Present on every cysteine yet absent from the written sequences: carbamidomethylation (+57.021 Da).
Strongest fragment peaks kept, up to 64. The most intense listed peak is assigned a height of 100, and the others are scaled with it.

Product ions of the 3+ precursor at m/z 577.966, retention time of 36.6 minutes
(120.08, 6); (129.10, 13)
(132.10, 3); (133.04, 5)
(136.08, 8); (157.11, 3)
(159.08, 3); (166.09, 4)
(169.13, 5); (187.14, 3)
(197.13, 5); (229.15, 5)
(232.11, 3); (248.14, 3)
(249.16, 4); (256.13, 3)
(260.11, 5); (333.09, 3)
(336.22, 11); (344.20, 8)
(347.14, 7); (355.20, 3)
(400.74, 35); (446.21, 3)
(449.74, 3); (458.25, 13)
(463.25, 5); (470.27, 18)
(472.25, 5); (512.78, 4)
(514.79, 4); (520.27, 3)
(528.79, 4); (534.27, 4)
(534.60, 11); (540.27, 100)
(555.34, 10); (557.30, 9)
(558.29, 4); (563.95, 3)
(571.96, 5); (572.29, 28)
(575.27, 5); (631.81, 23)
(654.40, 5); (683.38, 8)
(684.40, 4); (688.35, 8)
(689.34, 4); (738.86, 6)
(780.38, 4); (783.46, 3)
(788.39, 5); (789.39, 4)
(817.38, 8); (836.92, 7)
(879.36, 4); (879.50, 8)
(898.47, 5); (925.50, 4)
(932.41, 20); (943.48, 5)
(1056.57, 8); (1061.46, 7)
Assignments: y(1) at 132.10; y(5)(2+) at 336.22; y(6)(2+) at 400.74; y(7)(2+) at 458.25; y(10)(2+) at 631.81; y(12)(2+) at 738.86; y(13)(2+) at 788.39; b(4) at 470.27; b(5) at 557.30; b(6) at 688.35; b(7) at 817.38; b(8) at 932.41; b(9) at 1061.46; y(4)-NH3 at 555.34; y(5)-NH3 at 654.40; y(7)-NH3 at 898.47; y(7)-NH3(2+) at 449.74; b(2)-NH3(2+) at 120.08; a(7) at 789.39; p-H2O(3+) at 571.96; p-NH3(3+) at 572.29
Best match: RVVDSMEDEVQRRL
Confidence in the match: very high, 99%
Matched intensity: 43% | Bond coverage: 9 of 13 | Protein: Phenylalanine--tRNA ligase alpha subunit (FARSA, Q9Y285) | Neutral mass: 1730.876 Da

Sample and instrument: Sample organism: Homo sapiens. Conditions of this sample: strain: HEK 293T; extract: chymotrypsin digest. The digesting enzyme was chymotrypsin. Fragmentation by HCD; spectra measured on Q Exactive.